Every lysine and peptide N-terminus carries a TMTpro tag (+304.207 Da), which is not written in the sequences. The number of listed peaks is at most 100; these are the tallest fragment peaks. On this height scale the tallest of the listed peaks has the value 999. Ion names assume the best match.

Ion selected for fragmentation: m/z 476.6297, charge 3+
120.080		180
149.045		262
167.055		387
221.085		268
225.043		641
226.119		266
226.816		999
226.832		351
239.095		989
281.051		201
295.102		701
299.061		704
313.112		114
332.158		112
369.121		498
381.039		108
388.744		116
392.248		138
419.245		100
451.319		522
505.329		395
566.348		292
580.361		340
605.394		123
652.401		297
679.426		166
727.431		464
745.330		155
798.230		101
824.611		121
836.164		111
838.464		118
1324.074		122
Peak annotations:
451.319,y1
505.329,b2
652.401,b3
566.348,y2
120.080,imm. F
679.426,y3
392.248,b1
388.744,y4(2+)
Potential peptides: {"SIFPIDK": "99%"}
Modified residues: only the fixed ones | Theoretical neutral mass: 1426.8681 Da | Mass error: -0.6 ppm | Share of listed intensity explained: 20% | Bond coverage: 6 of 6 | Species: Bdellovibrio bacteriovorus | Stretches of unproven order: none

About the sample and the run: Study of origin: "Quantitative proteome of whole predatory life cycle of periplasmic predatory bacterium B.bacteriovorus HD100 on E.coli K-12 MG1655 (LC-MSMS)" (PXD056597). Sample origin: Bdellovibrio bacteriovorus HD100. Experimental condition: strain: HD100 and K-12 MG1655; material: cell pellet; genotype: wild type; medium: Ca/HEPES buffer. The digestion used trypsin. Source instrument: Orbitrap Fusion Lumos.